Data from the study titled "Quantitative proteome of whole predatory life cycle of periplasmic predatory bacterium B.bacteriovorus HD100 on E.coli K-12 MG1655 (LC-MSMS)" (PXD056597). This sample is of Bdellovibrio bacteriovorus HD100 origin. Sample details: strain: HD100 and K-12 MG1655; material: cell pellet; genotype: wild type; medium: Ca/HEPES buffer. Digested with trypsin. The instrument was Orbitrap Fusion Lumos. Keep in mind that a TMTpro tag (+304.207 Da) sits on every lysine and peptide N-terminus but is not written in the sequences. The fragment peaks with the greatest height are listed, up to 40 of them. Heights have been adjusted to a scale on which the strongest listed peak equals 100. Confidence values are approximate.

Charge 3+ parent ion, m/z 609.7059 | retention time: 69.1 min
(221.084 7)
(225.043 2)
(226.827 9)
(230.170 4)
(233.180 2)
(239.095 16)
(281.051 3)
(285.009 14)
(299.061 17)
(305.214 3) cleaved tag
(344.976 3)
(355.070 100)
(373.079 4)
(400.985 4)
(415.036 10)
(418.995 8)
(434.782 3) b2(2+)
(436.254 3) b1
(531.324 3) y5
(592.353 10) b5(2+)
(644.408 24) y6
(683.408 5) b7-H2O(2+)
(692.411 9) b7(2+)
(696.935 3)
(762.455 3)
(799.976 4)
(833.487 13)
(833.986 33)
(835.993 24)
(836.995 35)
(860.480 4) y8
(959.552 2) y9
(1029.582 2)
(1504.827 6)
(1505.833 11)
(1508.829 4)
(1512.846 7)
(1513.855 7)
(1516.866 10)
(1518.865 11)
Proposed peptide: MKVTDISVLGR
Confidence in the match: 0.90
Runners-up: nothing close
Mods: only the fixed ones
Calculated mass: 1826.0945 Da
Matched intensity: 15%
Protein: DNA gyrase subunit A (gyrA, Q6MRR7)
Position in protein: 776-786
Organism: Bdellovibrio bacteriovorus
Measured neutral mass: 1826.096 Da